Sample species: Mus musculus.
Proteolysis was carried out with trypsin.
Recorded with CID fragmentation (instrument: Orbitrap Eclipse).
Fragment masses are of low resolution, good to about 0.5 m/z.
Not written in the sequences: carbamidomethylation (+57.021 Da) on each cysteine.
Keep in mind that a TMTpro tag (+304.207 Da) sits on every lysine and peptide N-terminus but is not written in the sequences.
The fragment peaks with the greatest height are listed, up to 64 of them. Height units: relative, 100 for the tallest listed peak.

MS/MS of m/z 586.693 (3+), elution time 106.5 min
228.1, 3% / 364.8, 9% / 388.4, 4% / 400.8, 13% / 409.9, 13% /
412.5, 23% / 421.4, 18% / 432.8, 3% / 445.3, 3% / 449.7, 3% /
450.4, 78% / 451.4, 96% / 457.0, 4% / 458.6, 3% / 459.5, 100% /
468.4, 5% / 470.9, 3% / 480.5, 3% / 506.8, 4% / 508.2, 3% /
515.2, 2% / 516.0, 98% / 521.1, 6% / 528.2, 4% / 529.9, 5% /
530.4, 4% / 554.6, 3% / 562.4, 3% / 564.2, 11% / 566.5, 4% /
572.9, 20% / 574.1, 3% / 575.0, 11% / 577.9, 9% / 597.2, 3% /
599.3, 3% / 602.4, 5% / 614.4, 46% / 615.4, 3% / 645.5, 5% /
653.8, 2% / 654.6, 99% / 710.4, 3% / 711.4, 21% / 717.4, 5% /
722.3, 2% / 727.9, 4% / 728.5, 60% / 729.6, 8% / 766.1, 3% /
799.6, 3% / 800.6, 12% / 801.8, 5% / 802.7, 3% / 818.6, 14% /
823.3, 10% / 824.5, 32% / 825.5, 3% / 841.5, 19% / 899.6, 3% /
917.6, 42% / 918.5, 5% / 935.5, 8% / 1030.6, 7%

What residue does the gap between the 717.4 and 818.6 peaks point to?
The two peaks differ by 101.2; this matches threonine (T), residue mass 101.0.

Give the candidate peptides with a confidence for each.
AIIDTVINYK - 99%

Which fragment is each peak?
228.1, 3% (?) / 364.8, 9% (y(3)(2+)) / 388.4, 4% (?) / 400.8, 13% (b(5)-H2O(2+)) / 409.9, 13% (b(5)(2+)) /
412.5, 23% (?) / 421.4, 18% (y(4)(2+)) / 432.8, 3% (?) / 445.3, 3% (?) / 449.7, 3% (?) /
450.4, 78% (b(6)-H2O(2+)) / 451.4, 96% (y(1)) / 457.0, 4% (?) / 458.6, 3% (?) / 459.5, 100% (b(6)(2+)) /
468.4, 5% (?) / 470.9, 3% (y(5)(2+)) / 480.5, 3% (?) / 506.8, 4% (?) / 508.2, 3% (?) /
515.2, 2% (?) / 516.0, 98% (b(7)(2+)) / 521.1, 6% (?) / 528.2, 4% (?) / 529.9, 5% (?) /
530.4, 4% (?) / 554.6, 3% (?) / 562.4, 3% (?) / 564.2, 11% (?) / 566.5, 4% (?) /
572.9, 20% (b(8)(2+)) / 574.1, 3% (?) / 575.0, 11% (?) / 577.9, 9% (?) / 597.2, 3% (?) /
599.3, 3% (?) / 602.4, 5% (b(3)) / 614.4, 46% (y(2)) / 615.4, 3% (y(2) 13C) / 645.5, 5% (?) /
653.8, 2% (?) / 654.6, 99% (b(9)(2+)) / 710.4, 3% (y(3)-H2O) / 711.4, 21% (y(3)-NH3) / 717.4, 5% (b(4)) /
722.3, 2% (?) / 727.9, 4% (?) / 728.5, 60% (y(3)) / 729.6, 8% (y(3) 13C) / 766.1, 3% (?) /
799.6, 3% (?) / 800.6, 12% (b(5)-H2O) / 801.8, 5% (b(5)-H2O 13C) / 802.7, 3% (?) / 818.6, 14% (b(5)) /
823.3, 10% (?) / 824.5, 32% (y(4)-NH3) / 825.5, 3% (y(4)-NH3 13C) / 841.5, 19% (y(4)) / 899.6, 3% (b(6)-H2O) /
917.6, 42% (b(6)) / 918.5, 5% (b(6) 13C) / 935.5, 8% (?) / 1030.6, 7% (?)

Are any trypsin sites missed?
No.

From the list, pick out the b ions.
b3, b4, b5, b6, b7, b8 and b9.